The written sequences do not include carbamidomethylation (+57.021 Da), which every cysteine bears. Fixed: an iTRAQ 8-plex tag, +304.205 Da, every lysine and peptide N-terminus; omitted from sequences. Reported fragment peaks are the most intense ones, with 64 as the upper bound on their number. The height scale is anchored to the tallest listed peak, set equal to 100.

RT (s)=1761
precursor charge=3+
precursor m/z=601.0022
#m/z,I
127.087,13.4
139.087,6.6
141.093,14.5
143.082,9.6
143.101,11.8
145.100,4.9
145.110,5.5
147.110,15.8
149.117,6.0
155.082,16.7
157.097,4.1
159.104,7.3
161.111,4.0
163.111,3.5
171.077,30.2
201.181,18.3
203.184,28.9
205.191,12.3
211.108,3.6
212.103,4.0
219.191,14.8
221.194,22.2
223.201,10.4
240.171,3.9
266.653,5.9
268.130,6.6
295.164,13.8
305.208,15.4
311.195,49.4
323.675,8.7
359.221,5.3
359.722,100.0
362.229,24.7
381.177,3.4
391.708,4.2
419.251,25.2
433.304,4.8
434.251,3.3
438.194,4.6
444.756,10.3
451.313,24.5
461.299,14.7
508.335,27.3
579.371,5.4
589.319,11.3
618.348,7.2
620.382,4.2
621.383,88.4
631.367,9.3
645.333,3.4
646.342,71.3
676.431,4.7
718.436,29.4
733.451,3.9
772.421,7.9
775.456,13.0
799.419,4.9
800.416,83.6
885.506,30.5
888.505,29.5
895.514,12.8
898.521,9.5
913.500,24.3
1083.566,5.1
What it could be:
#1 GGP(ox)GGPGLP(ox)GPP(ox)GK: fair
Measured neutral mass: 1799.985 Da
Fragment annotation: 127.09 is internal-GP-CO, 143.08 is internal-GP(ox)-CO, 155.08 is internal-GP, 171.08 is internal-GP(ox), 211.11 is internal-PP(ox), 212.10 is internal-GGP, 305.21 is whole tag, 311.20 is y(3)++, 359.72 is y(4)++, 362.23 is b(1), 381.18 is internal-P(ox)GPP(ox), 419.25 is b(2), 433.30 is y(1)-H2O, 438.19 is internal-P(ox)GPP(ox)G, 444.76 is y(6)++, 451.31 is y(1), 508.34 is y(2), 589.32 is b(4), 618.35 is a(5), 621.38 is y(3), 646.34 is b(5), 718.44 is y(4), 772.42 is a(7), 775.46 is y(5), 800.42 is b(7), 885.51 is a(8), 888.51 is y(6), 913.50 is b(8), 1083.57 is b(10)

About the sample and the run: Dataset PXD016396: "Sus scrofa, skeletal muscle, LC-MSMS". Species: Sus scrofa domesticus. Proteolysis: trypsin. Run on Orbitrap Fusion, fragmented with HCD.